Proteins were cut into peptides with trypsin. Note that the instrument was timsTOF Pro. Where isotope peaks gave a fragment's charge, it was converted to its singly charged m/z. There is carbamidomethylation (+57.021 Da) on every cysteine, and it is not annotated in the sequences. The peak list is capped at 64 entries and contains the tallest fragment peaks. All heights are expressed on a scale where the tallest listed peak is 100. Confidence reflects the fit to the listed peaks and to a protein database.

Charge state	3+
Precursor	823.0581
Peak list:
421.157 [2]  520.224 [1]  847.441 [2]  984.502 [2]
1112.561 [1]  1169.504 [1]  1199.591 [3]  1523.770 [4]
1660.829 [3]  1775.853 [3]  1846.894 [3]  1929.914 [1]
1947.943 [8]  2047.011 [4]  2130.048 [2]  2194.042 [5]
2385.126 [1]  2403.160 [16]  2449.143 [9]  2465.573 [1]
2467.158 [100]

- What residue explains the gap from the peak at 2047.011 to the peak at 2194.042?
  That is a gap of 147.031, so it matches methionine (M) with oxidation (residue mass 147.035).

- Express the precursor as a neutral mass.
  2466.152 Da, which is the difference m/z − 1.00728 multiplied by 3.

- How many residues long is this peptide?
  Its length is 23 residues.

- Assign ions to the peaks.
  847.441 is y7; 984.502 is y8; 1112.561 is y10; 1199.591 is y11; 1523.770 is y15; 1660.829 is y16; 1775.853 is y17; 1846.894 is y18; 1947.943 is y19; 2047.011 is y20; 2194.042 is y21; 421.157 is b3; 520.224 is b4; 1169.504 is b11; 1929.914 is y19-H2O; 2130.048 is y21-CH4SO; 2467.158 is parent

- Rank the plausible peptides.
  CLM[+15.9949]VTADHGPAVSGAHNTIICAR, probability 0.99